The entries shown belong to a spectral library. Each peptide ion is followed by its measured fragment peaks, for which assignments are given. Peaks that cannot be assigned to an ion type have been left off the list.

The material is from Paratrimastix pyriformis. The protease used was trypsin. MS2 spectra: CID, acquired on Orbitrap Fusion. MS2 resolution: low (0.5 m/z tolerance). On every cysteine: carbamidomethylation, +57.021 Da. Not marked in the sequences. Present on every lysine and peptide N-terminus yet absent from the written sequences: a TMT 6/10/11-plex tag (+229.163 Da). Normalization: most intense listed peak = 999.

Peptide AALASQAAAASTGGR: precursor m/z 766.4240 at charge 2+
m/z: 273.25 relInt: 138 ann: a1
m/z: 301.26 relInt: 307 ann: b1
m/z: 344.33 relInt: 93 ann: a2
m/z: 372.30 relInt: 568 ann: b2
m/z: 457.25 relInt: 238 ann: a3
m/z: 477.31 relInt: 148 ann: y5
m/z: 485.30 relInt: 822 ann: b3
m/z: 548.25 relInt: 167 ann: y6
m/z: 556.29 relInt: 553 ann: b4
m/z: 619.31 relInt: 220 ann: y7
m/z: 643.35 relInt: 250 ann: b5
m/z: 690.28 relInt: 321 ann: y8
m/z: 753.39 relInt: 109 ann: b6-18
m/z: 757.83 relInt: 399 ann: p-18^2
m/z: 761.29 relInt: 111 ann: y9
m/z: 771.37 relInt: 114 ann: b6
m/z: 842.51 relInt: 373 ann: b7
m/z: 889.41 relInt: 229 ann: y10
m/z: 913.57 relInt: 387 ann: b8
m/z: 976.47 relInt: 885 ann: y11
m/z: 984.60 relInt: 329 ann: b9
m/z: 1047.62 relInt: 999 ann: y12
m/z: 1055.69 relInt: 316 ann: b10
m/z: 1142.73 relInt: 110 ann: b11
m/z: 1160.67 relInt: 488 ann: y13
m/z: 1231.82 relInt: 569 ann: y14
Conf.: near certain, 99%

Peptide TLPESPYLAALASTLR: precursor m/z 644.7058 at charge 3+
m/z: 288.29 relInt: 56 ann: y2
m/z: 389.33 relInt: 191 ann: y3
m/z: 390.27 relInt: 42 ann: y3 13C
m/z: 444.32 relInt: 130 ann: b2
m/z: 476.20 relInt: 443 ann: y4
m/z: 477.39 relInt: 111 ann: y4 13C
m/z: 529.22 relInt: 44 ann: y5-18
m/z: 547.35 relInt: 411 ann: y5
m/z: 548.32 relInt: 75 ann: y5 13C
m/z: 566.07 relInt: 321 ann: b8^2
m/z: 588.57 relInt: 94 ann: y11^2
m/z: 601.48 relInt: 625 ann: b9^2
m/z: 636.93 relInt: 309 ann: b10^2
m/z: 660.36 relInt: 149 ann: y6
m/z: 670.32 relInt: 37 ann: b4
m/z: 693.64 relInt: 732 ann: b11^2
m/z: 729.16 relInt: 999 ann: b12^2
m/z: 731.36 relInt: 145 ann: y7
m/z: 732.39 relInt: 60 ann: y7 13C
m/z: 757.37 relInt: 76 ann: b5
m/z: 763.55 relInt: 47 ann: b13-18^2
m/z: 772.87 relInt: 218 ann: b13^2
m/z: 802.56 relInt: 114 ann: y8
m/z: 803.54 relInt: 38 ann: y8 13C
m/z: 814.28 relInt: 170 ann: b14-18^2
m/z: 870.66 relInt: 95 ann: b15-18^2
m/z: 1017.54 relInt: 36 ann: b7
Conf.: near certain, 99%

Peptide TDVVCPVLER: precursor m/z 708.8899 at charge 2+
m/z: 331.33 relInt: 122 ann: b1
m/z: 400.22 relInt: 98 ann: y3-17
m/z: 446.26 relInt: 899 ann: b2
m/z: 545.26 relInt: 247 ann: b3
m/z: 613.39 relInt: 199 ann: y5
m/z: 644.34 relInt: 387 ann: b4
m/z: 699.94 relInt: 615 ann: p-18^2
m/z: 773.43 relInt: 231 ann: y6
m/z: 776.48 relInt: 70 ann: a5
m/z: 804.45 relInt: 500 ann: b5
m/z: 872.50 relInt: 213 ann: y7
m/z: 971.59 relInt: 999 ann: y8
m/z: 1000.60 relInt: 312 ann: b7
m/z: 1001.45 relInt: 82 ann: b7 13C
m/z: 1086.70 relInt: 239 ann: y9
m/z: 1113.75 relInt: 165 ann: b8
m/z: 1242.86 relInt: 393 ann: b9
Conf.: near certain, 99%